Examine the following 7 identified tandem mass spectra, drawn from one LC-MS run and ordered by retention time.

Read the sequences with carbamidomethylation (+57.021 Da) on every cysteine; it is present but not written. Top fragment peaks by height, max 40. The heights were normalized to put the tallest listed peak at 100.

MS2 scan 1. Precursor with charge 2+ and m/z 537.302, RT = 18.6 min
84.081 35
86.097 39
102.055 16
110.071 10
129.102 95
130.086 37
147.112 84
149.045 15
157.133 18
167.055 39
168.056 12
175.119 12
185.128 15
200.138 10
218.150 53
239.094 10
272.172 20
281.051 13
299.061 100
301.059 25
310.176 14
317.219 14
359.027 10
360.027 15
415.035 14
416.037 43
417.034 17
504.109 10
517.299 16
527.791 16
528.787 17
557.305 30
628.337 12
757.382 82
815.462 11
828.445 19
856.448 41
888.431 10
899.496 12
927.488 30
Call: RATLDAEVAK - 99%
Backbone bonds with an ion: 5 of 9
Neutral mass: 1072.589 Da
Identified fragments: 129.102: y1-H2O, 147.112: y1, 757.382: b7, 218.150: y2, 856.448: b8, 86.097: imm(L/I), 130.086: y1-NH3, 84.081: imm(K-NH3), 927.488: b9, 557.305: b5, 828.445: y8-H2O, 528.787: precursor-NH3 2+, 102.055: imm(E), 517.299: y5, 317.219: y3, 899.496: a9, 628.337: b6, 200.138: y2-H2O

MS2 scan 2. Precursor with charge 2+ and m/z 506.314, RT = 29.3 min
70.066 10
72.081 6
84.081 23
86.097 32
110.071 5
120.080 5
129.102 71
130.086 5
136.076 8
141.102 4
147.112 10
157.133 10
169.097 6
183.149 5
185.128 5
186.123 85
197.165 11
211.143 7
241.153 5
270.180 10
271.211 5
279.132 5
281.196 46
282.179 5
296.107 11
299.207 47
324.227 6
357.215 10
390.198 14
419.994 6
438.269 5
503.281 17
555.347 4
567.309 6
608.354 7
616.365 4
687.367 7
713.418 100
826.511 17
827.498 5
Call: GKLPIINEK - 99%
Backbone bonds with an ion: 6 of 8
From protein: Inosine-5'-monophosphate dehydrogenase (A0A7M7T9R4)
Protein's organism: Nasonia vitripennis
Neutral mass: 1010.613 Da
Identified fragments: 713.418: y6, 186.123: b2, 129.102: y1-H2O, 299.207: b3, 281.196: b3-H2O, 86.097: imm(L/I), 84.081: imm(K-NH3), 503.281: y4, 390.198: y3, 357.215: y6 2+, 147.112: y1, 70.066: imm(P), 211.143: int. LP, 567.309: int. PIINE, 324.227: int. LPI, 169.097: b2-NH3, 183.149: int. LP-CO, 130.086: y1-NH3, 271.211: a3, 438.269: int. PIIN, 282.179: b3-NH3, 616.365: y5

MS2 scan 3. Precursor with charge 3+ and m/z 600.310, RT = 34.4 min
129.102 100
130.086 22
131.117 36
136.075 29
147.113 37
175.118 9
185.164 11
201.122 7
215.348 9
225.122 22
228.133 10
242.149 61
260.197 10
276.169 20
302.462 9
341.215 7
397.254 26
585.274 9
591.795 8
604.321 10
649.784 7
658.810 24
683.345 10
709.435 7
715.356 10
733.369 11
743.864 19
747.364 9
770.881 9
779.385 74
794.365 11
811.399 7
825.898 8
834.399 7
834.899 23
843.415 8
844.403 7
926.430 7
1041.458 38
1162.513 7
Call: IQAGLFKDDQGNDHLK - 99%
Backbone bonds with an ion: 13 of 15
From protein: Uncharacterized protein (100123404, A0A7M7G8C6)
Protein's organism: Nasonia vitripennis
Neutral mass: 1797.908 Da
Identified fragments: 129.102: y1-H2O, 779.385: y14 2+, 242.149: b2, 1041.458: y9, 147.113: y1, 397.254: y3, 658.810: y11 2+, 834.899: y15-NH3 2+, 130.086: y1-NH3, 225.122: b2-NH3, 276.169: int. FK, 743.864: y13 2+, 683.345: y6, 715.356: y12 2+, 260.197: y2, 770.881: y14-NH3 2+, 585.274: y10 2+, 843.415: y15 2+, 811.399: y7, 834.399: y15-H2O 2+, 926.430: y8

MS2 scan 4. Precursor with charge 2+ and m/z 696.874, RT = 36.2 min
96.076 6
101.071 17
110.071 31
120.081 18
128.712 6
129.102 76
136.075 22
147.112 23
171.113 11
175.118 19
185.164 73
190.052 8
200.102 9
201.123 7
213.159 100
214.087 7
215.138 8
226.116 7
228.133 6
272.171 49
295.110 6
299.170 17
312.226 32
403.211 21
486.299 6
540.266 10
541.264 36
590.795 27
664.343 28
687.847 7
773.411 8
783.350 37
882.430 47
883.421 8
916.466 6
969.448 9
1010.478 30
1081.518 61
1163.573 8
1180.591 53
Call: VIVAQVNEHMPR - 99%
Backbone bonds with an ion: 9 of 11
From protein: Acetyl-CoA hydrolase (100116975, A0A7M7G6J4)
Protein's organism: Nasonia vitripennis
Neutral mass: 1391.733 Da
Identified fragments: 213.159: b2, 185.164: a2, 1081.518: y9, 1180.591: y10, 272.171: y2, 882.430: y7, 783.350: y6, 541.264: y9 2+, 312.226: b3, 110.071: imm(H), 1010.478: y8, 590.795: y10 2+, 403.211: y3, 175.118: y1, 101.071: imm(Q), 299.170: int. VAQ, 171.113: int. VA, 540.266: y4, 200.102: int. AQ, 1163.573: y10-NH3, 228.133: int. QV

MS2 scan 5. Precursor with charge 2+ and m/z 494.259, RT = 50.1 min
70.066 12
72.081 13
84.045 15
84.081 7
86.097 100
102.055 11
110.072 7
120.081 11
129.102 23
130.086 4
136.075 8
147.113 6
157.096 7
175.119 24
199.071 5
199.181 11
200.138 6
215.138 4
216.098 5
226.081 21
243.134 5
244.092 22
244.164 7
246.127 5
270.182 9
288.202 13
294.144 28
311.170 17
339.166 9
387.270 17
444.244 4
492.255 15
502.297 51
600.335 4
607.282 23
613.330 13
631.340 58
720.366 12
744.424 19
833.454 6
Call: ENIEDVIR - 99%
Backbone bonds with an ion: 6 of 7
From protein: alanine transaminase (A0A7M7GC84)
Protein's organism: Nasonia vitripennis
Neutral mass: 986.503 Da
Identified fragments: 86.097: imm(L/I), 631.340: y5, 502.297: y4, 175.119: y1, 244.092: b2, 226.081: b2-H2O, 744.424: y6, 387.270: y3, 84.045: imm(E-H2O), 72.081: imm(V), 613.330: y5-H2O, 288.202: y2, 102.055: a1, 339.166: b3-H2O, 216.098: a2, 243.134: int. IE, 215.138: int. IE-CO

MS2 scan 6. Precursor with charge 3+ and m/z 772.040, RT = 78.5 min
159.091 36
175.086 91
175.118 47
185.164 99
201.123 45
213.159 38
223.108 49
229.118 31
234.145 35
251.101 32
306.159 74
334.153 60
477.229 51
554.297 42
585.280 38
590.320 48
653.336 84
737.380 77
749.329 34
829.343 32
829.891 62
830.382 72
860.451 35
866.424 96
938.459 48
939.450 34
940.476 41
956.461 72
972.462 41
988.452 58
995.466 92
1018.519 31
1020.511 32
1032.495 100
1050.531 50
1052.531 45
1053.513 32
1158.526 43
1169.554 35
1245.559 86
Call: EADLNKDGLISYEEFLNESK - 90%
Backbone bonds with an ion: 9 of 19
From protein: EF-hand domain-containing protein (100115765, A0A7M7ITB2)
Protein's organism: Nasonia vitripennis
Neutral mass: 2313.098 Da
Identified fragments: 866.424: y7, 995.466: y8, 1245.559: y10, 737.380: y6, 956.461: b9, 477.229: y4, 223.108: int. SY-CO, 938.459: b9-H2O, 590.320: y5, 201.123: int. IS, 1052.531: b10-NH3, 1158.526: y9, 234.145: y2, 251.101: int. SY, 229.118: int. DL

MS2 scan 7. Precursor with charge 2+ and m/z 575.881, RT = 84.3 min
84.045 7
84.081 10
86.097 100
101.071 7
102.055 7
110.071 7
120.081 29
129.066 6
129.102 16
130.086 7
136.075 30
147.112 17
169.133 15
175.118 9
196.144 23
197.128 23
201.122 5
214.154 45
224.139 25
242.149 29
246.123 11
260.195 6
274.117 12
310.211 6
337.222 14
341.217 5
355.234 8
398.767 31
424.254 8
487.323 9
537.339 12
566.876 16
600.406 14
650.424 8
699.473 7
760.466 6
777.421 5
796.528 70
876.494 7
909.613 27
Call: QILPVLNLLK - 99%
Backbone bonds with an ion: 7 of 9
From protein: Uncharacterized protein (103315511, A0A7M7H7Z3)
Protein's organism: Nasonia vitripennis
Neutral mass: 1149.747 Da
Identified fragments: 86.097: imm(L/I), 796.528: y7, 214.154: a2, 398.767: y7 2+, 242.149: b2, 909.613: y8, 224.139: b2-H2O, 197.128: int. PV, 147.112: y1, 129.102: y1-H2O, 566.876: precursor-H2O 2+, 169.133: int. PV-CO, 337.222: b3-H2O, 600.406: y5, 537.339: int. PVLNL, 84.081: imm(K-NH3), 487.323: y4, 424.254: int. PVLN, 355.234: b3, 650.424: int. PVLNLL, 101.071: a1, 130.086: y1-NH3, 699.473: y6, 84.045: imm(Q-NH3), 760.466: b7-H2O, 260.195: y2, 310.211: int. LPV, 341.217: int. LNL

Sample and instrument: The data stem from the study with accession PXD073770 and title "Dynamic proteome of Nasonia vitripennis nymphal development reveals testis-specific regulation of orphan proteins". Sample organism: Nasonia vitripennis. Digestion enzyme: trypsin. Measurements were performed with Q Exactive HF as the instrument.